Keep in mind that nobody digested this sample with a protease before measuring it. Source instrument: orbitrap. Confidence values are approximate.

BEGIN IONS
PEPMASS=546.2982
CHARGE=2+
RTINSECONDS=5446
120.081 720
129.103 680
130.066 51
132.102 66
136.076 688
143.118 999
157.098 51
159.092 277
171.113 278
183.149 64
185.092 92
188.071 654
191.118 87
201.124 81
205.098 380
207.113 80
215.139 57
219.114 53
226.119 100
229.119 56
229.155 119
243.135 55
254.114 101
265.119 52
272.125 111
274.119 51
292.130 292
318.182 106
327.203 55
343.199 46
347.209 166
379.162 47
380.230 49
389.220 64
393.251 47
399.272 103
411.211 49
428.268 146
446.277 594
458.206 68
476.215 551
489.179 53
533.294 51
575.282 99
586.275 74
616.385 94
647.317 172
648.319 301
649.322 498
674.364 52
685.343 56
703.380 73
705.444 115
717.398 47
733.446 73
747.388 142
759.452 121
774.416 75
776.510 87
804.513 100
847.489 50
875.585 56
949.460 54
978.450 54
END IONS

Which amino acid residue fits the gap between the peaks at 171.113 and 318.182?
Delta = 147.069; match: phenylalanine (F) (residue mass 147.068).

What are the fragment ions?
  120.08 immonium F
  143.12 a2
  159.09 immonium W
  171.11 b2
  205.10 y1
  254.11 internal PSS-H2O
  272.13 internal PSS
  274.12 y2-H2O
  292.13 y2
  318.18 b3
  347.21 internal FAK
  379.16 y3
  389.22 b4
  446.28 internal VFAK
  458.21 y4-H2O
  476.22 y4
  575.28 y5
  616.39 b6
  703.38 y6
  774.42 y7

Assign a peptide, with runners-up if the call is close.
AVFAKVPSSW
Confidence: very strong